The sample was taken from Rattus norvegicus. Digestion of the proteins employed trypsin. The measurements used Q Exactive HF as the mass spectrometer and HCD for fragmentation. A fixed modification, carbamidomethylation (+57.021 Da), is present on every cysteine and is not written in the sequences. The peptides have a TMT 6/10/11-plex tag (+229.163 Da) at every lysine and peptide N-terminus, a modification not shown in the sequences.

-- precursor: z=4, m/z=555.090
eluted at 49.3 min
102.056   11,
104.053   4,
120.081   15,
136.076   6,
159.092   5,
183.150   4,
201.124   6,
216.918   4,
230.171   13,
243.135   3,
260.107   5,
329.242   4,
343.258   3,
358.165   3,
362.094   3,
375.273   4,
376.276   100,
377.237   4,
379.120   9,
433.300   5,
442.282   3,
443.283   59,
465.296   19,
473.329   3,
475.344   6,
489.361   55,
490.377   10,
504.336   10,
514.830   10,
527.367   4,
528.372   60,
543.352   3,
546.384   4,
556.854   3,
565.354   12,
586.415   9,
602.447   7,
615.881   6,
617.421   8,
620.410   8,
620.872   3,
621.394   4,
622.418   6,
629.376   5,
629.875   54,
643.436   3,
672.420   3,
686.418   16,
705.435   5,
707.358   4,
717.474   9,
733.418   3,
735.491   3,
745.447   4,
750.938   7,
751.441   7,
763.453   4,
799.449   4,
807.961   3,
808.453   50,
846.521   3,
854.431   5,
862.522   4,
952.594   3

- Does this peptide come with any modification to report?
  None.

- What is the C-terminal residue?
  Lysine, i.e. K.

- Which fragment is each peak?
  y1 376.28, y2 489.36, y3 602.45, y4 717.47, y5 846.52, b1 343.26, b4(2+) 465.30, b5(2+) 514.83, b6(2+) 565.35, b7(2+) 629.88, b8(2+) 686.42, b9(2+) 750.94, b10(2+) 808.45, b7-H2O(2+) 620.87, b10-H2O(2+) 799.45, VT internal 201.12, EL internal 243.14, LED internal 358.17, imm(E) 102.06, tag ion 230.17, b9(2+) iso1 751.44

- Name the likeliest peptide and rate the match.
  IKNDVTELEDLIK (confidence 99%)

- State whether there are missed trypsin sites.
  It contains 1, located after K2.